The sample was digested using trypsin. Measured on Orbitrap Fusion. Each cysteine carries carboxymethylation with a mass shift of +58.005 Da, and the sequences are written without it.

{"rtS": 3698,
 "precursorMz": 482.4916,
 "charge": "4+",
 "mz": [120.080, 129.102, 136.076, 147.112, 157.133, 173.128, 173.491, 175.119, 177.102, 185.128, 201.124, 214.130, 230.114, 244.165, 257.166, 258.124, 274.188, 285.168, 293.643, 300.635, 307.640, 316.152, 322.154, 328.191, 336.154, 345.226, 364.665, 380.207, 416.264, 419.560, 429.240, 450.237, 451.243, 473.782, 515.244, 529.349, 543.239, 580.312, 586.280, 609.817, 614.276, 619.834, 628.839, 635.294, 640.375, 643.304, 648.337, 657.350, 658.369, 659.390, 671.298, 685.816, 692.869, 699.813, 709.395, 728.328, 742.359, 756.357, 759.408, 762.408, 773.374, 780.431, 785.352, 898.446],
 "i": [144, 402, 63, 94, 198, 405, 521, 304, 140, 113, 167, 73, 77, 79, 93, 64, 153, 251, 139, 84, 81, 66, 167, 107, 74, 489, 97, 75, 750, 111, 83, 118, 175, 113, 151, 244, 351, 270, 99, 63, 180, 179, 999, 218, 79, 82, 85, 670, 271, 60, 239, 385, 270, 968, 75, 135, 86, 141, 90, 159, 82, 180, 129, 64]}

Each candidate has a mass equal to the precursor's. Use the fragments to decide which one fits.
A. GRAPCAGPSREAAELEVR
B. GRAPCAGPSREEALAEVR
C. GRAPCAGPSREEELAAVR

C
The number of matched b and y ions is 15 for A, 16 for B and 21 for C.

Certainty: very high, 99%
Fragment matches:
int. LA-CO 157.133
y1 175.119
int. LA 185.128
b2 214.130
y2-NH3 257.166
y2 274.188
b3 285.168
b6 2+ 307.640
b7 2+ 336.154
y3 345.226
y4 416.264
y11 3+ 419.560
y8-NH3 2+ 450.237
a5 515.244
y5 529.349
b5 543.239
y10 2+ 580.312
a6 586.280
b6 614.276
y11-H2O 2+ 619.834
y11 2+ 628.839
b12 2+ 635.294
y6-H2O 640.375
a7 643.304
y12-H2O 2+ 648.337
y12 2+ 657.350
b7 671.298
y13 2+ 692.869
b13 2+ 699.813
int. PSREEE 728.328
b14 2+ 756.357
y14 2+ 773.374